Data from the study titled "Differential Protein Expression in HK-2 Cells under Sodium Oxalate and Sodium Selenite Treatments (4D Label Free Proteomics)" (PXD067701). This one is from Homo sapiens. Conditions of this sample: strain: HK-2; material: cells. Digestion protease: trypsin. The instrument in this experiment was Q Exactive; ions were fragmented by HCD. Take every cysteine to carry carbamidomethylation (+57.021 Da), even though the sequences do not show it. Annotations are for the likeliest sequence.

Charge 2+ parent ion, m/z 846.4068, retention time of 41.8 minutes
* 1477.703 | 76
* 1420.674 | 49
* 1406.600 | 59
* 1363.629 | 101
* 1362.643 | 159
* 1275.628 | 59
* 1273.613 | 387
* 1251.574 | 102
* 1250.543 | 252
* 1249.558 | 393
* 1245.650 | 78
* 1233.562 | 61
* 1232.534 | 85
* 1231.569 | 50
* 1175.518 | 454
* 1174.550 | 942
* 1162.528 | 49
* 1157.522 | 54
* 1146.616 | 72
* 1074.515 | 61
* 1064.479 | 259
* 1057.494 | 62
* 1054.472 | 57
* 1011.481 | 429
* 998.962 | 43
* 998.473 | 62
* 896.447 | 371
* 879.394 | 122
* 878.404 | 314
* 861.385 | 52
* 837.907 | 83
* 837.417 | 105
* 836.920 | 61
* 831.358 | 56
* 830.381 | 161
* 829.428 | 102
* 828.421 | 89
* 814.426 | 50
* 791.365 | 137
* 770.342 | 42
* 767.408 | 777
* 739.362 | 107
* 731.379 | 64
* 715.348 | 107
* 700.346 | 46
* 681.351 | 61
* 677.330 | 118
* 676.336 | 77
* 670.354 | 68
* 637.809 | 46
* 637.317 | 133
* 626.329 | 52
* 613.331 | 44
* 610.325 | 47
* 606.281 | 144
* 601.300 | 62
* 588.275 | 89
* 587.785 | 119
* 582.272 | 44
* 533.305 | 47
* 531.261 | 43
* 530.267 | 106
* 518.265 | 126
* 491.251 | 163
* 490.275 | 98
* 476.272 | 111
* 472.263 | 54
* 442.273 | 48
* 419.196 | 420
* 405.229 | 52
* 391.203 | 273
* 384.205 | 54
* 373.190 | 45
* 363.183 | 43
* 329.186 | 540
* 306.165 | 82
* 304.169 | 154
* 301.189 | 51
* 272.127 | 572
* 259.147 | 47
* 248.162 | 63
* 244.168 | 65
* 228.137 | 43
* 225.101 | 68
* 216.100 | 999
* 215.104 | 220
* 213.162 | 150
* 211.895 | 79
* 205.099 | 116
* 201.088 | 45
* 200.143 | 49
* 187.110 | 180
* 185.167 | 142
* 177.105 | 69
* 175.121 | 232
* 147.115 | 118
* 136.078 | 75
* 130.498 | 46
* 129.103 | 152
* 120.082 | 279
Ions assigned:
mz,ion
175.121,y1 +R
306.165,y2 +M
405.229,y3 +V
476.272,y4 +A
613.331,y5 +H
670.354,y6 +G
767.408,y7 +P
384.205,y7^2+
896.447,y8 +E
1011.481,y9 +D
1174.550,y10 +Y
587.785,y10^2+
1273.613,y11 +V
637.317,y11^2+
1420.674,y12 +F
1477.703,y13 +G
739.362,y13^2+
215.104,b2 +DV
272.127,b3 +G
419.196,b4 +F
518.265,b5 +V
1157.522,y10-17
187.110,a2
391.203,a4
490.275,a5
837.907,precursor-17^2+
304.169,VGF internal
363.183,PGHA internal
120.082,imm(F)
136.078,imm(Y)
Best match: DVGFVYDEPGHAVMR
ID confidence: secure
Formula: C75H110N20O23S; Theoretical neutral mass: 1690.7773 Da; Precursor mass error: +12.8 ppm; Matched intensity: 45%; Backbone bonds with an ion: 13 of 14; Protein's organism: Homo sapiens; Specificity: one end was not made by the enzyme; Residues whose order the peaks leave open: D1-V2